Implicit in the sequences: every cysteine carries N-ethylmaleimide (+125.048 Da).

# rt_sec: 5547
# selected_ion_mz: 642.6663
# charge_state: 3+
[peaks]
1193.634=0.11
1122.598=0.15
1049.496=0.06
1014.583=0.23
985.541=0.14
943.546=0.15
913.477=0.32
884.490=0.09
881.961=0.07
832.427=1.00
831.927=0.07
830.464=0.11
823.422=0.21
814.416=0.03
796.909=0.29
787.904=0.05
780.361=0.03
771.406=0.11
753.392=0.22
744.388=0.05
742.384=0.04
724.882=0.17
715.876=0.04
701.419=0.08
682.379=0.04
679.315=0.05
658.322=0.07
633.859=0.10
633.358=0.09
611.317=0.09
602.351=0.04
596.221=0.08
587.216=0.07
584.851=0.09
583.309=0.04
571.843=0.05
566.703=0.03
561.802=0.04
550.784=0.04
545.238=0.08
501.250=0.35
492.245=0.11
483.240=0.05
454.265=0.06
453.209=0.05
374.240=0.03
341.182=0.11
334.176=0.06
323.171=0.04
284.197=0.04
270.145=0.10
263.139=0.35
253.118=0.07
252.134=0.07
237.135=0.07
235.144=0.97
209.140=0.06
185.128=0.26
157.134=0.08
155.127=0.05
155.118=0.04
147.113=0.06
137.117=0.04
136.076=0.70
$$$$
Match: YVASGPSAAHTILINMDR[Label:13C(6)15N(4)]
Confidence: confident, 99%
Modifications: a heavy SILAC label on R18; Chemical formula: C77[13C]6H134N20[15N]4O26S; Monoisotopic mass: 1924.9705 Da; Precursor error: +3.4 ppm; Explained intensity: 61%; Cleavages seen: 13 of 17; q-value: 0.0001; From protein: CG9135 protein (Dmel\CG9135, Q9VMI5); Residues: 118-135; Species: Drosophila melanogaster; Precursor neutral mass: 1924.977 Da; Residues whose order the peaks leave open: P6-A8, N15-D17
Annotation:
y(16)²⁺	832.427
a(2)	235.144
imm(Y)	136.076
b(2)	263.139
y(15)²⁺	796.909
y(1)	185.128
y(14)²⁺	753.392
y(16)-H2O²⁺	823.422
y(13)²⁺	724.882
y(9)	1122.598
y(8)	985.541
y(6)	771.406
y(10)	1193.634
y(7)	884.490
y(4)	545.238
y(5)	658.322
y(17)²⁺	881.961
b(3)	334.176
y(14)-H2O²⁺	744.388
y(15)-H2O²⁺	787.904
y(9)²⁺	561.802
b(14)-H2O²⁺	682.379
y(13)-H2O²⁺	715.876

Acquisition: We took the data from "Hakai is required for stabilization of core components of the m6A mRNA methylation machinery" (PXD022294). The material is from Drosophila melanogaster. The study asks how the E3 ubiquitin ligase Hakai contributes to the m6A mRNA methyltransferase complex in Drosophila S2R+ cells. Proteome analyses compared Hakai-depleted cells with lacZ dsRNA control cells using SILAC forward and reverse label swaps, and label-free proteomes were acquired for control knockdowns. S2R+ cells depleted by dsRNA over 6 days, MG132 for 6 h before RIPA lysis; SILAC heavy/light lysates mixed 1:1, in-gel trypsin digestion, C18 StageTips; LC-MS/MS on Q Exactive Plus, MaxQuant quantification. Conditions of this sample: strain: S2R+; material: cells; silac mix: Hakai knockdown (heavy) vs lacZ control knockdown (light), forward. Proteolysis: trypsin. Instrument and fragmentation method: Q Exactive Plus, HCD.